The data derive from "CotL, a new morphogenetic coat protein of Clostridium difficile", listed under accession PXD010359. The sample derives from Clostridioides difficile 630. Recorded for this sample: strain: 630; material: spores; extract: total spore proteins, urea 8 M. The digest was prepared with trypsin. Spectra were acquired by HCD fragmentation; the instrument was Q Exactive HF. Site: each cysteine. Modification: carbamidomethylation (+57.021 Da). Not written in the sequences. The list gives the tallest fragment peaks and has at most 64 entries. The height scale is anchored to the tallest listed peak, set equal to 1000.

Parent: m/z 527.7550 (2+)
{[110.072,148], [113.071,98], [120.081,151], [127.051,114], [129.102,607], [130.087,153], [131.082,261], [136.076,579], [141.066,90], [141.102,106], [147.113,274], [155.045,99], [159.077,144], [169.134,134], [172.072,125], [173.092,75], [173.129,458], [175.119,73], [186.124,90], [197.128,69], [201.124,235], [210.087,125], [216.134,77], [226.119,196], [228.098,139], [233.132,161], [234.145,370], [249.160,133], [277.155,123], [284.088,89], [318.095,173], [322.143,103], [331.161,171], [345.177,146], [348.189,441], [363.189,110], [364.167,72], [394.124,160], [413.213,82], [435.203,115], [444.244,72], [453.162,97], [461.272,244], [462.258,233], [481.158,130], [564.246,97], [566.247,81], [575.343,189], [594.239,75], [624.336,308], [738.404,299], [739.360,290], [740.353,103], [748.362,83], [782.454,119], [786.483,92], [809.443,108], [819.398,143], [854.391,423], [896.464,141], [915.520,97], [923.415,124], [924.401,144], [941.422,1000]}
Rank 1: ISDDYLNSK
Estimated confidence: 0.99
Modified residues: none | Molecular formula: C45H71N11O18 | Mass error: -2.3 ppm | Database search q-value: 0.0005 | From protein: Fructose-1,6-bisphosphatase class 3 (fbp, Q18B55) | Neutral mass: 1053.495 Da
Fragment ions:
{[110.072,148] "none", [113.071,98] "none", [120.081,151] "none", [127.051,114] "none", [129.102,607] "y1-H2O", [130.087,153] "y1-NH3", [131.082,261] "none", [136.076,579] "imm. Y", [141.066,90] "none", [141.102,106] "none", [147.113,274] "y1", [155.045,99] "none", [159.077,144] "none", [169.134,134] "none", [172.072,125] "none", [173.092,75] "none", [173.129,458] "a2", [175.119,73] "none", [186.124,90] "none", [197.128,69] "none", [201.124,235] "b2", [210.087,125] "none", [216.134,77] "y2-H2O", [226.119,196] "none", [228.098,139] "none", [233.132,161] "none", [234.145,370] "y2", [249.160,133] "int(YL-CO)", [277.155,123] "int(YL)", [284.088,89] "none", [318.095,173] "int(SDD)", [322.143,103] "none", [331.161,171] "y3-NH3", [345.177,146] "none", [348.189,441] "y3", [363.189,110] "none", [364.167,72] "none", [394.124,160] "int(DDY)", [413.213,82] "none", [435.203,115] "none", [444.244,72] "y4-NH3", [453.162,97] "none", [461.272,244] "y4", [462.258,233] "none", [481.158,130] "int(SDDY)", [564.246,97] "none", [566.247,81] "a5", [575.343,189] "none", [594.239,75] "b5", [624.336,308] "y5", [738.404,299] "none", [739.360,290] "y6", [740.353,103] "none", [748.362,83] "none", [782.454,119] "none", [786.483,92] "none", [809.443,108] "none", [819.398,143] "none", [854.391,423] "y7", [896.464,141] "none", [915.520,97] "none", [923.415,124] "y8-H2O", [924.401,144] "y8-NH3", [941.422,1000] "y8"}